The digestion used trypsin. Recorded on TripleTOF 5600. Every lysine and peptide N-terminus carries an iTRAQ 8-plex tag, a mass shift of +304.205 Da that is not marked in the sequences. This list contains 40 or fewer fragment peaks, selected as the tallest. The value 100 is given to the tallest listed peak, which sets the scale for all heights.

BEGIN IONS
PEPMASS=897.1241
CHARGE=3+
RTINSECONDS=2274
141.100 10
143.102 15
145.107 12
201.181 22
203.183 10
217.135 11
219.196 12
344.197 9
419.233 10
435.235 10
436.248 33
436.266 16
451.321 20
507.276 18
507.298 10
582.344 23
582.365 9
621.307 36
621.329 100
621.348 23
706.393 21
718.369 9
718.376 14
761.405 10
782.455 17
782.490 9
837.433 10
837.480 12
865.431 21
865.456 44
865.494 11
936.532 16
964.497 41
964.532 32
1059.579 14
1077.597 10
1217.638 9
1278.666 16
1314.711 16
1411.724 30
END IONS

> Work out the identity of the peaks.
344.20 is int PFV, 436.25 is b1, 451.32 is y1, 507.30 is b2, 582.37 is y2, 621.33 is b3, 706.39 is y10(2+), 718.38 is b4, 782.49 is y4, 865.46 is b5, 936.53 is a6, 964.53 is b6, 1059.58 is y6, 1077.60 is b7, 1217.64 is y8, 1278.67 is b10, 1314.71 is y9

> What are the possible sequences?
MANPFVIGSGPPGTNYTVMK (prob. 0.99)

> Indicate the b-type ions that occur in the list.
b1, b2, b3, b4, b5, b6, b7 and b10.

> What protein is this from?
dihydropyrimidine dehydrogenase (NADP(+)) (Ahy_A05g022739, A0A445D1B7), residues 62 to 81 (not unique: other genes encoding it, 1).

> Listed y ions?
y1, y2, y4, y6, y8, y9 and y10.

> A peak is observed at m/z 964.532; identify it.
m/z: 964.532 | Ion: b6 | Description: the first 6 residues (MANPFV), charge 1+